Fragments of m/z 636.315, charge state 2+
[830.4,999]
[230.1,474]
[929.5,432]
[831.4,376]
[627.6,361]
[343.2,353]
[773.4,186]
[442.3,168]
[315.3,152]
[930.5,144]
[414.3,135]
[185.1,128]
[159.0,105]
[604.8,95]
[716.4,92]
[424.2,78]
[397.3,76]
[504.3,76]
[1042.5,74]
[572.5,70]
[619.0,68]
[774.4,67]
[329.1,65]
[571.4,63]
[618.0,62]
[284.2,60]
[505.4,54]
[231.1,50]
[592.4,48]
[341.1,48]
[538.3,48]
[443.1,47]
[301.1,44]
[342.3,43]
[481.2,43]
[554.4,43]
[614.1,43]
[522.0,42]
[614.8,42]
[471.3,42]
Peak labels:
mz,ion
504.3,y4
716.4,y6 +PD
773.4,y7 +G
830.4,y8 +G
929.5,y9 +V
1042.5,y10 +L
522.0,y10 2+
159.0,b2 +TG
230.1,b3 +A
343.2,b4 +L
442.3,b5 +V
424.2,b5-H2O
481.2,b6-H2O
538.3,b7-H2O
315.3,a4
414.3,a5
471.3,a6
627.6,precursor-H2O 2+
443.1,b5 13C
774.4,y7 13C
831.4,y8 13C
930.5,y9 13C
Top candidate: TGALVGGPDQNDK
ID confidence: firm
Elemental formula: C52H86N16O21
Theoretical neutral mass: 1270.6153 Da
Cleavages seen: 7 of 12
Stretches of unproven order: T1-G2, P8-D9, Q10-K13

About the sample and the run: Protein digestion was performed with trypsin. The fragmentation method was HCD, and the measurements were made on LTQ Orbitrap Elite. Fragment masses are of low resolution, good to about 0.5 m/z.